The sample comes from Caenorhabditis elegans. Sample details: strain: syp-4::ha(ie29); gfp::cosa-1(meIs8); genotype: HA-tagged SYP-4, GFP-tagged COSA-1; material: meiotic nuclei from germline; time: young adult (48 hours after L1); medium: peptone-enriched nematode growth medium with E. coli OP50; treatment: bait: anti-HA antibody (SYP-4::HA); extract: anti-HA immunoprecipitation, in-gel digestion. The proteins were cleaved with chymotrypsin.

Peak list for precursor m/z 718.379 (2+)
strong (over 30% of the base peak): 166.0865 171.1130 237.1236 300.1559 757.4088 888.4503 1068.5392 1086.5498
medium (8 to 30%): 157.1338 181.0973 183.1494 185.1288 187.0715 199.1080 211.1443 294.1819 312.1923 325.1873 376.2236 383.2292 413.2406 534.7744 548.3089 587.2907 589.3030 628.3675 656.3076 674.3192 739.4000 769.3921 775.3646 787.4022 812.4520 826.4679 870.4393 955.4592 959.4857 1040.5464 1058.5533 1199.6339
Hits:
1) IGELSKEMPTIAF: 99%
Modified residues: none | Calculated mass: 1434.7429 Da | Bond coverage: 9 of 12 | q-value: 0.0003 | Protein: Nucleolar GTP-binding protein 2 (ngp-1, Q9XXN4) | Neutral mass: 1434.743 Da
Fragment ions:
* 157.1338 = int. IA-CO
* 166.0865 = y1
* 171.1130 = b2
* 181.0973 = int. PT-H2O
* 185.1288 = int. IA
* 187.0715 = int. GE
* 199.1080 = int. PT
* 237.1236 = y2
* 294.1819 = int. PTI-H2O
* 300.1559 = b3
* 312.1923 = int. PTI
* 383.2292 = int. PTIA
* 413.2406 = b4
* 534.7744 = b10-H2O²⁺
* 548.3089 = y5
* 628.3675 = b6
* 739.4000 = b7-H2O
* 757.4088 = b7
* 870.4393 = b8-H2O
* 888.4503 = b8
* 1058.5533 = a10
* 1068.5392 = b10-H2O
* 1086.5498 = b10
* 1199.6339 = b11